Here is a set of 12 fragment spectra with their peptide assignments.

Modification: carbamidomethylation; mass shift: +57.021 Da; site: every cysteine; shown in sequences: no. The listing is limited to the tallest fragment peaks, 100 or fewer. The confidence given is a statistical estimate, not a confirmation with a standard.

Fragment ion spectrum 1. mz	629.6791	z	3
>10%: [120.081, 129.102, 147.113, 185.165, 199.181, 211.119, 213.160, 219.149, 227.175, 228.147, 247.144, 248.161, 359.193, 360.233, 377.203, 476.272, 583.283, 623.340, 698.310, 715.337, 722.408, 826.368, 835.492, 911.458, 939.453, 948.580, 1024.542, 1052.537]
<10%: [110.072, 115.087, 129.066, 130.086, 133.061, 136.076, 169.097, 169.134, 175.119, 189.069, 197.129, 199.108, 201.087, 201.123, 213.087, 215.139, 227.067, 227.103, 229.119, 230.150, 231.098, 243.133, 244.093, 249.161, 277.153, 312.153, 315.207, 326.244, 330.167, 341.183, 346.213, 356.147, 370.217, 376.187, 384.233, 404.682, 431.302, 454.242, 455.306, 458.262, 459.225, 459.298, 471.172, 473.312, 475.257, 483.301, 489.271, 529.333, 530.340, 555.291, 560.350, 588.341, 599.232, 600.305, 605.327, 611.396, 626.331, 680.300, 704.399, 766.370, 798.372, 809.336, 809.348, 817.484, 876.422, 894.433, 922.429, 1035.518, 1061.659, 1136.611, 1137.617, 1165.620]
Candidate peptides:
  ARPEEDQLILVFVETK - almost certain, 99%
Elemental formula: C85H139N21O27
Mass error: +0.3 ppm
Bond coverage: 13 of 15
Fragment annotation:
* 120.081 = F immonium
* 129.102 = y1-H2O
* 130.086 = y1-NH3
* 147.113 = y1
* 185.165 = int LV-CO
* 199.108 = int PE-CO
* 199.181 = int LI-CO
* 201.123 = int VE-CO
* 211.119 = b2-NH3
* 213.087 = int ET-H2O
* 213.160 = int LV
* 219.149 = int VF-CO
* 227.103 = int PE
* 227.175 = int LI
* 228.147 = b2
* 229.119 = int VE
* 230.150 = y2-H2O
* 231.098 = int ET
* 244.093 = int DQ
* 247.144 = int VF
* 248.161 = y2
* 312.153 = int VET-H2O
* 326.244 = int ILV
* 330.167 = int VET
* 346.213 = int VFV
* 356.147 = int PEE
* 359.193 = y3-H2O
* 376.187 = int FVE
* 377.203 = y3
* 404.682 = b7-H2O²⁺
* 454.242 = b4
* 458.262 = y4-H2O
* 459.298 = int LVFV
* 471.172 = int PEED
* 473.312 = int ILVF
* 475.257 = int VFVE
* 476.272 = y4
* 555.291 = a5
* 583.283 = b5
* 599.232 = int PEEDQ
* 605.327 = y5-H2O
* 623.340 = y5
* 680.300 = b6-H2O
* 698.310 = b6
* 704.399 = y6-H2O
* 722.408 = y6
* 798.372 = a7
* 809.348 = b7-NH3
* 817.484 = y7-H2O
* 826.368 = b7
* 835.492 = y7
* 911.458 = a8
* 922.429 = b8-NH3
* 939.453 = b8
* 948.580 = y8
* 1024.542 = a9
* 1035.518 = b9-NH3
* 1052.537 = b9
* 1061.659 = y9
* 1165.620 = b10

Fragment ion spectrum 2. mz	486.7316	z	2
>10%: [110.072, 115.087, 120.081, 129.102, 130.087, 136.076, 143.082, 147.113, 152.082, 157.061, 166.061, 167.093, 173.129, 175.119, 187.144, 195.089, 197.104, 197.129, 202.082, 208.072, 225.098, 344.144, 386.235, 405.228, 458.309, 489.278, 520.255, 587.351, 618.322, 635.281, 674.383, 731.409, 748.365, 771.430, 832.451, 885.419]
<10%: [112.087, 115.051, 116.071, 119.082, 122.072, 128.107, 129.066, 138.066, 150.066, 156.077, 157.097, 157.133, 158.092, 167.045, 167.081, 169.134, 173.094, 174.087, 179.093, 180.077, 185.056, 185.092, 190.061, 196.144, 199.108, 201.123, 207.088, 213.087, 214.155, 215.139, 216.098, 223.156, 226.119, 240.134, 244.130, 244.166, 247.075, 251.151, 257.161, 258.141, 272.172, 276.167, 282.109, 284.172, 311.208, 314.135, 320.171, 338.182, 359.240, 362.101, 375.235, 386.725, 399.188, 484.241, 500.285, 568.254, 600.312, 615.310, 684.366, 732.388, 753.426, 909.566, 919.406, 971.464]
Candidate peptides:
  SHLDDMVR - almost certain, 99%
Elemental formula: C39H65N13O14S
Mass error: -0.8 ppm
Bond coverage: 6 of 7
Fragment annotation:
* 110.072 = H immonium
* 112.087 = R-NH3 immonium
* 158.092 = y1-NH3
* 175.119 = y1
* 197.104 = a2
* 207.088 = b2-H2O
* 225.098 = b2
* 257.161 = y2-NH3
* 320.171 = b3-H2O
* 338.182 = b3
* 344.144 = int LDD
* 362.101 = int DDM
* 405.228 = y3
* 520.255 = y4
* 635.281 = y5
* 748.365 = y6
* 885.419 = y7

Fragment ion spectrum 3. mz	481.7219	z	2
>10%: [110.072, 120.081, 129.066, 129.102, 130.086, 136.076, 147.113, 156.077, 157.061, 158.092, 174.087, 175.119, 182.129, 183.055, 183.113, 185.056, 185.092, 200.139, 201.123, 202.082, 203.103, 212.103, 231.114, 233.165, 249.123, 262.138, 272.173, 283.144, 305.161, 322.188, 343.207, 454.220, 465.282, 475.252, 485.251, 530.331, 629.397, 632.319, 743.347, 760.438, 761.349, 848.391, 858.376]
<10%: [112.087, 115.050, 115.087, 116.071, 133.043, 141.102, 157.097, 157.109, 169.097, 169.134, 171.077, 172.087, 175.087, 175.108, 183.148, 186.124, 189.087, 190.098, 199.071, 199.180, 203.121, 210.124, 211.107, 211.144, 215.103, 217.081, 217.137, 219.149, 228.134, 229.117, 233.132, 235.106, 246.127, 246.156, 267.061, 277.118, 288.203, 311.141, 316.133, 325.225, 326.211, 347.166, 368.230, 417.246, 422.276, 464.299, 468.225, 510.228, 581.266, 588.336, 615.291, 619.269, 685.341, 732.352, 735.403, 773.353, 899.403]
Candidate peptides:
  NSEFYFR - almost certain, 99%
Elemental formula: C45H59N11O13
Mass error: -0.1 ppm
Bond coverage: 6 of 6
Fragment annotation:
* 112.087 = R-NH3 immonium
* 120.081 = F immonium
* 136.076 = Y immonium
* 157.109 = y1-H2O
* 158.092 = y1-NH3
* 174.087 = a2
* 175.119 = y1
* 185.056 = b2-NH3
* 202.082 = b2
* 305.161 = y2-NH3
* 322.188 = y2
* 468.225 = y3-NH3
* 485.251 = y3
* 615.291 = y4-NH3
* 632.319 = y4
* 743.347 = y5-H2O
* 848.391 = y6

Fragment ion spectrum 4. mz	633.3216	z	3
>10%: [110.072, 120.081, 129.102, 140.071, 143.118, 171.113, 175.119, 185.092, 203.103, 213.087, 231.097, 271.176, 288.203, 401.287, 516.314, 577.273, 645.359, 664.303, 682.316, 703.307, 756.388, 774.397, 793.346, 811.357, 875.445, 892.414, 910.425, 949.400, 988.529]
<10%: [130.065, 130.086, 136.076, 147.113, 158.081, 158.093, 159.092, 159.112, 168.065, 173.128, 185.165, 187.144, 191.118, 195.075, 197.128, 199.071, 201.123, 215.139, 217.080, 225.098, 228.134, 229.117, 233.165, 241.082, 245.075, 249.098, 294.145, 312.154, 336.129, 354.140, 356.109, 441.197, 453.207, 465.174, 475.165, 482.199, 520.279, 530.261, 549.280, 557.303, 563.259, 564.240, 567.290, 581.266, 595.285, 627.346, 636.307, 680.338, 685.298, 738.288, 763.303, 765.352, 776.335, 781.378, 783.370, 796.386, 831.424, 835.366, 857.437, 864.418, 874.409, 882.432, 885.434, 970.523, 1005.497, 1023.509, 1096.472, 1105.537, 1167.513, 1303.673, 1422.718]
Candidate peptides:
  ETVQHSEVLTEEDIIR - almost certain, 99%
Elemental formula: C80H132N22O31
Mass error: +0.0 ppm
Bond coverage: 12 of 15
Fragment annotation:
* 110.072 = H immonium
* 158.093 = y1-NH3
* 173.128 = int TV-CO
* 175.119 = y1
* 187.144 = int LT-CO
* 197.128 = int LT-H2O
* 199.071 = int SE-H2O
* 201.123 = int TV
* 203.103 = a2
* 213.087 = b2-H2O
* 215.139 = int LT
* 217.080 = int SE
* 225.098 = int HS
* 228.134 = int VQ
* 229.117 = int EV
* 231.097 = b2
* 245.075 = int ED
* 271.176 = y2-NH3
* 288.203 = y2
* 312.154 = b3-H2O
* 336.129 = int HSE-H2O
* 354.140 = int HSE
* 401.287 = y3
* 441.197 = b4-NH3
* 453.207 = int HSEV
* 475.165 = int TEED
* 482.199 = int QHSE
* 516.314 = y4
* 567.290 = a5
* 577.273 = b5-H2O
* 595.285 = b5
* 627.346 = y5-H2O
* 645.359 = y5
* 664.303 = b6-H2O
* 682.316 = b6
* 756.388 = y6-H2O
* 774.397 = y6
* 793.346 = b7-H2O
* 811.357 = b7
* 857.437 = y7-H2O
* 875.445 = y7
* 882.432 = a8
* 892.414 = b8-H2O
* 910.425 = b8
* 970.523 = y8-H2O
* 988.529 = y8
* 1005.497 = b9-H2O
* 1023.509 = b9
* 1303.673 = y11
* 1422.718 = y12-H2O

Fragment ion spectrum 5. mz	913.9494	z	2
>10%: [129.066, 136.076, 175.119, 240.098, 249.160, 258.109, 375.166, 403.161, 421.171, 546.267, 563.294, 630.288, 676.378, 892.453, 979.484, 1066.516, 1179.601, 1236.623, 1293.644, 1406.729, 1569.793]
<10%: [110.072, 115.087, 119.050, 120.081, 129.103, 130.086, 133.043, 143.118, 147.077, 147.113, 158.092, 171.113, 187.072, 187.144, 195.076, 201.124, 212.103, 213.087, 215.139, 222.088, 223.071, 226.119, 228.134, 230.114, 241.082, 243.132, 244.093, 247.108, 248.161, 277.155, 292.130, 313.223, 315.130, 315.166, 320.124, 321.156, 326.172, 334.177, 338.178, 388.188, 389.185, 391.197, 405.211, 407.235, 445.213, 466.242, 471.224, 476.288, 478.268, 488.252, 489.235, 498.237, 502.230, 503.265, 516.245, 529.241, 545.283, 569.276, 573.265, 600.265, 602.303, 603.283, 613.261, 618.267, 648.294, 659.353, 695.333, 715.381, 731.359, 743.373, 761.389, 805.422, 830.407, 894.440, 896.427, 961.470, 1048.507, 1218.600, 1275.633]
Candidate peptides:
  EQYLGGLSSSEIPQYR - almost certain, 99%
Elemental formula: C80H123N21O28
Mass error: -0.2 ppm
Bond coverage: 14 of 15
Fragment annotation:
* 136.076 = Y immonium
* 143.118 = int LG-CO
* 158.092 = y1-NH3
* 171.113 = int LG
* 175.119 = y1
* 201.124 = int LS
* 215.139 = int EI-CO
* 226.119 = int PQ
* 228.134 = int LGG
* 230.114 = a2
* 240.098 = b2-H2O
* 241.082 = b2-NH3
* 243.132 = int EI
* 249.160 = int YL-CO
* 258.109 = b2
* 277.155 = int YL
* 292.130 = int QY
* 315.166 = int GGLS
* 321.156 = y2-NH3
* 334.177 = int YLG
* 338.178 = y2
* 389.185 = int PQY
* 391.197 = int YLGG
* 403.161 = b3-H2O
* 405.211 = int QYL
* 421.171 = b3
* 466.242 = y3
* 516.245 = b4-H2O
* 545.283 = y4-H2O
* 546.267 = y4-NH3
* 563.294 = y4
* 573.265 = b5-H2O
* 630.288 = b6-H2O
* 648.294 = b6
* 659.353 = y5-NH3
* 676.378 = y5
* 743.373 = b7-H2O
* 761.389 = b7
* 805.422 = y6
* 830.407 = b8-H2O
* 892.453 = y7
* 961.470 = y8-H2O
* 979.484 = y8
* 1048.507 = y9-H2O
* 1066.516 = y9
* 1179.601 = y10
* 1236.623 = y11
* 1275.633 = y12-H2O
* 1293.644 = y12
* 1406.729 = y13
* 1569.793 = y14

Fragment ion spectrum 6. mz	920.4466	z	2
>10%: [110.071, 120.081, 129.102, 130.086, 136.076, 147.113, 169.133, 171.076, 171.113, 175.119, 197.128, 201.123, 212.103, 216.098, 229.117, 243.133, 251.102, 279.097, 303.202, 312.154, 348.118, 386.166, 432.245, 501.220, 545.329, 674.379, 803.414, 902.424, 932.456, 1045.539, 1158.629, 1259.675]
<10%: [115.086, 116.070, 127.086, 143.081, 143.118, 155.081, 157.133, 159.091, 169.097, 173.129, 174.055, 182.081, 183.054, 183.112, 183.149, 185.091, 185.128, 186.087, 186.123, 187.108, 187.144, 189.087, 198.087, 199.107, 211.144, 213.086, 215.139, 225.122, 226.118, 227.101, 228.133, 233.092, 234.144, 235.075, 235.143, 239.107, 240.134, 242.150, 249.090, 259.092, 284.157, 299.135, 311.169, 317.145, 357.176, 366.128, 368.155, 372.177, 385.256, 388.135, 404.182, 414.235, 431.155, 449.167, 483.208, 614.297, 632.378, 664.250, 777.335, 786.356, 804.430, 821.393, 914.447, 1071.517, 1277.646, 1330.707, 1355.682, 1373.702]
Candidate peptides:
  DYSTNTIIEEELEGVK - almost certain, 99%
Elemental formula: C79H126N18O32
Mass error: +0.1 ppm
Bond coverage: 11 of 15
Fragment annotation:
* 129.102 = y1-H2O
* 130.086 = y1-NH3
* 136.076 = Y immonium
* 147.113 = y1
* 171.076 = int ST-H2O
* 187.144 = int TI-CO
* 189.087 = int ST
* 197.128 = int TI-H2O
* 198.087 = int TN-H2O
* 215.139 = int TI
* 216.098 = int TN
* 225.122 = int IE-H2O
* 243.133 = int IE
* 251.102 = a2
* 259.092 = int EE
* 279.097 = b2
* 299.135 = int TNT-H2O
* 303.202 = y3
* 317.145 = int TNT
* 348.118 = b3-H2O
* 366.128 = b3
* 372.177 = int IEE
* 388.135 = int EEE
* 414.235 = y4-H2O
* 432.245 = y4
* 449.167 = b4-H2O
* 501.220 = int IEEE
* 545.329 = y5
* 777.335 = b7-H2O
* 803.414 = y7
* 914.447 = y8-H2O
* 932.456 = y8
* 1045.539 = y9
* 1158.629 = y10
* 1259.675 = y11

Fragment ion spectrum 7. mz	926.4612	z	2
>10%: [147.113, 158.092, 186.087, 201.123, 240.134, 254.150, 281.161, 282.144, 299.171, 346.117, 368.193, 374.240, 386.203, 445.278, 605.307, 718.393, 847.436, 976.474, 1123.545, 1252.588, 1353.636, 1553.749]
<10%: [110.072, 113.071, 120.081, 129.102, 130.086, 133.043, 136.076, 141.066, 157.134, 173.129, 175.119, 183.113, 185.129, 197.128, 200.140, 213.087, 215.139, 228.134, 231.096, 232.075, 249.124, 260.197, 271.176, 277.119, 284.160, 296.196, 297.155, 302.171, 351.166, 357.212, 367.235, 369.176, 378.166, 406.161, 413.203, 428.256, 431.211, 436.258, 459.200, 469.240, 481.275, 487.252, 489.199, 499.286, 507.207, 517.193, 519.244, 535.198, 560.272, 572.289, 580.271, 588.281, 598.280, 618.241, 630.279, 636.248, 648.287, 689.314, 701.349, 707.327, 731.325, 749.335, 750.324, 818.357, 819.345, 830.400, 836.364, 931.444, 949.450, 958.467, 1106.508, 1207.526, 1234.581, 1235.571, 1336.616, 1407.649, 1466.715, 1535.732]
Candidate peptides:
  NAISLTEFEELCANLK - almost certain, 99%
Elemental formula: C80H130N20O28S
Mass error: -0.3 ppm
Bond coverage: 14 of 15
From protein: SFRICE_025661 (SFRICE_025661, A0A2H1WJC2)
Fragment annotation:
* 120.081 = F immonium
* 129.102 = y1-H2O
* 130.086 = y1-NH3
* 133.043 = C(cam) immonium
* 147.113 = y1
* 157.134 = int AI-CO
* 158.092 = a2
* 173.129 = int IS-CO
* 183.113 = int IS-H2O
* 185.129 = int AI
* 186.087 = b2
* 197.128 = int LT-H2O
* 200.140 = int NL-CO
* 201.123 = int IS
* 213.087 = int TE-H2O
* 215.139 = int LT
* 228.134 = int NL
* 231.096 = int TE
* 232.075 = int CA
* 249.124 = int EF-CO
* 260.197 = y2
* 271.176 = a3
* 277.119 = int EF
* 281.161 = b3-H2O
* 282.144 = b3-NH3
* 284.160 = int SLT-H2O
* 299.171 = b3
* 302.171 = int SLT
* 346.117 = int CAN
* 357.212 = y3-NH3
* 368.193 = b4-H2O
* 369.176 = b4-NH3
* 374.240 = y3
* 378.166 = int TEF
* 386.203 = b4
* 406.161 = int EFE
* 431.211 = int SLTE
* 445.278 = y4
* 459.200 = int LCAN
* 481.275 = b5-H2O
* 499.286 = b5
* 507.207 = int TEFE
* 519.244 = int FEEL
* 588.281 = y5-NH3
* 605.307 = y5
* 718.393 = y6
* 830.400 = y7-NH3
* 847.436 = y7
* 958.467 = y8-H2O
* 976.474 = y8
* 1123.545 = y9
* 1234.581 = y10-H2O
* 1235.571 = y10-NH3
* 1252.588 = y10
* 1336.616 = y11-NH3
* 1353.636 = y11
* 1407.649 = b12
* 1466.715 = y12
* 1535.732 = y13-H2O
* 1553.749 = y13

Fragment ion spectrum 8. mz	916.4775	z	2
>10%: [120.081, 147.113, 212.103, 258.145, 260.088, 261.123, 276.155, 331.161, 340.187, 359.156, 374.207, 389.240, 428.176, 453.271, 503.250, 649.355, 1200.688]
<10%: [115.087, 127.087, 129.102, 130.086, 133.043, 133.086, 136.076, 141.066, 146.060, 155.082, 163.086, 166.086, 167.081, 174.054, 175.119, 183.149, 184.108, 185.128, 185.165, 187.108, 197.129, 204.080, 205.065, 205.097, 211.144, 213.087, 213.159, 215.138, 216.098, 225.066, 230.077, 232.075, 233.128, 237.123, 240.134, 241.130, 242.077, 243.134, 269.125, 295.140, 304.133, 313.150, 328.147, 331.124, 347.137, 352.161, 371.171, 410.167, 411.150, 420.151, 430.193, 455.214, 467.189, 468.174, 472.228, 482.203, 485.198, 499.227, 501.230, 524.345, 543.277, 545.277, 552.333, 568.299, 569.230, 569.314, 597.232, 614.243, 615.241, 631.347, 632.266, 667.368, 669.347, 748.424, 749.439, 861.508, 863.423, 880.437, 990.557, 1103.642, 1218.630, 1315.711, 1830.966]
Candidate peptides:
  FGPNTDPLELVPYLEK - almost certain, 99%
Elemental formula: C86H130N18O26
Mass error: +0.0 ppm
Bond coverage: 11 of 15
Fragment annotation:
* 120.081 = F immonium
* 129.102 = y1-H2O
* 130.086 = y1-NH3
* 136.076 = Y immonium
* 147.113 = y1
* 205.097 = b2
* 258.145 = y2-H2O
* 269.125 = int GPN
* 276.155 = y2
* 295.140 = int PNT-H2O
* 313.150 = int PNT
* 331.124 = int NTD
* 340.187 = int PLE
* 374.207 = int PYL
* 389.240 = y3
* 428.176 = int PNTD
* 453.271 = int PLEL
* 455.214 = int DPLE
* 499.227 = b5-H2O
* 503.250 = int PYLE
* 615.241 = b6-NH3
* 631.347 = y5-H2O
* 632.266 = b6
* 649.355 = y5
* 748.424 = y6
* 861.508 = y7
* 990.557 = y8
* 1103.642 = y9
* 1200.688 = y10
* 1315.711 = y11

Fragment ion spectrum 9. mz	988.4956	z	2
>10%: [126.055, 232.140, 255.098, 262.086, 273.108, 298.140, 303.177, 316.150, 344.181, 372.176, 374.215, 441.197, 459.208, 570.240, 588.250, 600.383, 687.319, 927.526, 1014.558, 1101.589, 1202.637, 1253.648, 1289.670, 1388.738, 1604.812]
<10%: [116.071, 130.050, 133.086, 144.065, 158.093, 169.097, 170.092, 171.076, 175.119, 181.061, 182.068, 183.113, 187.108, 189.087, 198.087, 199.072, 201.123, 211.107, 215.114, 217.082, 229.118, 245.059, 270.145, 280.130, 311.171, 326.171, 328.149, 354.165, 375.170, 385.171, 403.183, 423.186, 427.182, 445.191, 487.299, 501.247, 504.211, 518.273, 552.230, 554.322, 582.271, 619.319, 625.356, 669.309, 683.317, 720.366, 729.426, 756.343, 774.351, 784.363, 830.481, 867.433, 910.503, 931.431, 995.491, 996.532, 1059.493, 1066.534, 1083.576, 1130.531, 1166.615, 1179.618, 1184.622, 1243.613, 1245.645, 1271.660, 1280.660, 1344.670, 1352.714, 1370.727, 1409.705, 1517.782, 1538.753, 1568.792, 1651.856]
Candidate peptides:
  [Acetyl]-TEVSEVSTSSPTELLAAGR - almost certain, 99%
Elemental formula: C82H138N22O34
Mass error: +1.0 ppm
Bond coverage: 17 of 18
Fragment annotation:
* 116.071 = a1
* 144.065 = b1
* 158.093 = y1-NH3
* 169.097 = int VS-H2O
* 171.076 = int ST-H2O
* 175.119 = y1
* 187.108 = int VS
* 189.087 = int ST
* 199.072 = int SE-H2O
* 201.123 = int EV-CO
* 211.107 = int EV-H2O
* 215.114 = y2-NH3
* 217.082 = int SE
* 229.118 = int EV
* 232.140 = y2
* 255.098 = b2-H2O
* 273.108 = b2
* 298.140 = int EVS-H2O
* 303.177 = y3
* 316.150 = int EVS
* 328.149 = int PTE
* 344.181 = a3
* 354.165 = b3-H2O
* 372.176 = b3
* 374.215 = y4
* 403.183 = int SEVS
* 441.197 = b4-H2O
* 445.191 = int EVSE
* 459.208 = b4
* 487.299 = y5
* 554.322 = int PTELL
* 570.240 = b5-H2O
* 588.250 = b5
* 600.383 = y6
* 625.356 = int PTELLA
* 669.309 = b6-H2O
* 687.319 = b6
* 729.426 = y7
* 756.343 = b7-H2O
* 774.351 = b7
* 910.503 = y9-NH3
* 927.526 = y9
* 1014.558 = y10
* 1083.576 = y11-H2O
* 1101.589 = y11
* 1184.622 = y12-H2O
* 1202.637 = y12
* 1271.660 = y13-H2O
* 1289.670 = y13
* 1370.727 = y14-H2O
* 1388.738 = y14
* 1517.782 = y15
* 1604.812 = y16

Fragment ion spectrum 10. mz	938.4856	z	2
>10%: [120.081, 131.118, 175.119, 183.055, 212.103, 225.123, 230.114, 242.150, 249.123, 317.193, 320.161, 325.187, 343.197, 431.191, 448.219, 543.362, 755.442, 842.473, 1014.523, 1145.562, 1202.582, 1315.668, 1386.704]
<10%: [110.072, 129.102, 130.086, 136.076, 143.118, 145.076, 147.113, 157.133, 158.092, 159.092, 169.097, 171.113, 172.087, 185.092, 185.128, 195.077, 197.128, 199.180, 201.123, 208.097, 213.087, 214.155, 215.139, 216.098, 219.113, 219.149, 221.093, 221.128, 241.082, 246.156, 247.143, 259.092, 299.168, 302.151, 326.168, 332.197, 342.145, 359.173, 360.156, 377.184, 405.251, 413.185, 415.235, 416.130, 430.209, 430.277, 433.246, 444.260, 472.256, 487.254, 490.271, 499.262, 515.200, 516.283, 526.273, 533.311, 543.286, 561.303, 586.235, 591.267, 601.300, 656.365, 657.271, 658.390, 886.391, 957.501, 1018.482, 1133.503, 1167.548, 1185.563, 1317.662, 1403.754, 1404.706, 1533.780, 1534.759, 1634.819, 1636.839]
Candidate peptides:
  IQTFAIGMGDSPDLIAAR - almost certain, 99%
Elemental formula: C82H134N22O26S
Mass error: +0.3 ppm
Bond coverage: 16 of 17
Fragment annotation:
* 120.081 = F immonium
* 143.118 = int IG-CO
* 157.133 = int AI-CO
* 158.092 = y1-NH3
* 171.113 = int IG
* 175.119 = y1
* 185.092 = int SP
* 185.128 = int AI
* 212.103 = int QT-H2O
* 213.087 = int PD
* 214.155 = a2
* 219.113 = int FA
* 221.128 = int TF-CO
* 225.123 = b2-NH3
* 230.114 = int QT
* 242.150 = b2
* 246.156 = y2
* 249.123 = int TF
* 302.151 = int IGM
* 317.193 = y3
* 320.161 = int TFA
* 325.187 = b3-H2O
* 326.168 = b3-NH3
* 332.197 = int FAI
* 343.197 = b3
* 359.173 = int IGMG
* 377.184 = int QTF
* 430.277 = y4
* 433.246 = int TFAI
* 448.219 = int QTFA
* 472.256 = b4-H2O
* 490.271 = b4
* 533.311 = a5
* 543.362 = y5
* 561.303 = b5
* 658.390 = y6
* 755.442 = y7
* 842.473 = y8
* 957.501 = y9
* 1014.523 = y10
* 1145.562 = y11
* 1185.563 = y12-NH3
* 1202.582 = y12
* 1315.668 = y13
* 1386.704 = y14
* 1533.780 = y15
* 1634.819 = y16

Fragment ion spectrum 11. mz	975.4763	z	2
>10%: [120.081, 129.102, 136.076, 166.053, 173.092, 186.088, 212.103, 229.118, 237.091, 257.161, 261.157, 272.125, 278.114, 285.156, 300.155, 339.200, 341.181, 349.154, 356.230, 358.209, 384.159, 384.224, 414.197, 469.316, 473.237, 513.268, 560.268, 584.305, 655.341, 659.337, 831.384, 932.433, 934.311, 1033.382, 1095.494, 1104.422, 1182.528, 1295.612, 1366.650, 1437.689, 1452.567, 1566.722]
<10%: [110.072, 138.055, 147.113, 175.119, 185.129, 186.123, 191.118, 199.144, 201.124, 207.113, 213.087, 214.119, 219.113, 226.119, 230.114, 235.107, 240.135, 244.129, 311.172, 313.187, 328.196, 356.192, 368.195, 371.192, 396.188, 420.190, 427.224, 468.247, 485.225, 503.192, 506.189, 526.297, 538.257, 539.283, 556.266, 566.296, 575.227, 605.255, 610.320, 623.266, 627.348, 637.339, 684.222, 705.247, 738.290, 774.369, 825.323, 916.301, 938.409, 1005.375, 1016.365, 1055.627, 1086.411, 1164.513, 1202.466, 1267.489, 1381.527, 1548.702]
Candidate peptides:
  AGGVVEAAISYTGDVSDPNK - almost certain, 99%
Elemental formula: C83H132N22O32
Mass error: +0.1 ppm
Bond coverage: 17 of 19
Fragment annotation:
* 129.102 = y1-H2O
* 136.076 = Y immonium
* 147.113 = y1
* 185.129 = int AI
* 186.088 = b3
* 199.144 = int VV
* 201.124 = int IS
* 212.103 = int PN
* 213.087 = int DP
* 214.119 = int GGV
* 229.118 = int VE
* 244.129 = y2-NH3
* 257.161 = a4
* 261.157 = y2
* 272.125 = int EAA
* 285.156 = b4
* 300.155 = int VEA
* 313.187 = int GGVV
* 341.181 = y3-NH3
* 356.230 = a5
* 358.209 = y3
* 371.192 = int VEAA
* 384.224 = b5
* 473.237 = y4
* 513.268 = b6
* 560.268 = y5
* 566.296 = b7-H2O
* 584.305 = b7
* 627.348 = a8
* 655.341 = b8
* 659.337 = y6
* 774.369 = y7
* 831.384 = y8
* 932.433 = y9
* 1095.494 = y10
* 1164.513 = y11-H2O
* 1182.528 = y11
* 1295.612 = y12
* 1366.650 = y13
* 1437.689 = y14
* 1566.722 = y15

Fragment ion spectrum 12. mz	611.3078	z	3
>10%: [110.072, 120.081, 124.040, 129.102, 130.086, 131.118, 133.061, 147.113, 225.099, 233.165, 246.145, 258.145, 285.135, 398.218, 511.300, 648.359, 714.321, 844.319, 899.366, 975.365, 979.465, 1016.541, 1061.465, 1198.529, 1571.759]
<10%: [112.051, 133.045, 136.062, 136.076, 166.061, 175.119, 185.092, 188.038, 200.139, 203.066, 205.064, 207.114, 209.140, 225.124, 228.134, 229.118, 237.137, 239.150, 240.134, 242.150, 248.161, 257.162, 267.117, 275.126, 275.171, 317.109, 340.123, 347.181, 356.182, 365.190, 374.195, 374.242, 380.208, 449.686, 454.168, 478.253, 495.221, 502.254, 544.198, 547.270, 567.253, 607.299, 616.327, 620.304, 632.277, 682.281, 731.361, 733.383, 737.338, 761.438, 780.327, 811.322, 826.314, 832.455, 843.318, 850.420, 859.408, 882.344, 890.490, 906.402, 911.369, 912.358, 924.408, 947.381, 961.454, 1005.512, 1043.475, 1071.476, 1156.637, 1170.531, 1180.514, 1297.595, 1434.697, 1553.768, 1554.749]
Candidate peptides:
  IFHSDNIDEIHHVQK - almost certain, 99%
Elemental formula: C81H122N24O25
Mass error: +0.1 ppm
Bond coverage: 11 of 14
From protein: tRNA-uridine aminocarboxypropyltransferase 1 (LOC118262407, A0A2H1WVS0)
Fragment annotation:
* 110.072 = H immonium
* 120.081 = F immonium
* 129.102 = y1-H2O
* 130.086 = y1-NH3
* 147.113 = y1
* 233.165 = a2
* 257.162 = y2-H2O
* 258.145 = y2-NH3
* 275.171 = y2
* 317.109 = int SDN
* 340.123 = int HSD
* 365.190 = int HVQ
* 374.195 = int HHV
* 374.242 = y3
* 380.208 = b3-H2O
* 398.218 = b3
* 454.168 = int HSDN
* 495.221 = int DEIH
* 502.254 = int HHVQ
* 511.300 = y4
* 648.359 = y5
* 714.321 = b6
* 761.438 = y6
* 890.490 = y7
* 1005.512 = y8
* 1043.475 = a9
* 1071.476 = b9
* 1434.697 = y12
* 1571.759 = y13

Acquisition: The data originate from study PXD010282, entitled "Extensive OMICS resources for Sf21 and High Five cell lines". Species in the dataset: Spodoptera frugiperda and Trichoplusia ni. Proteolysis: trypsin. Where isotope peaks gave a fragment's charge, it was converted to its singly charged m/z.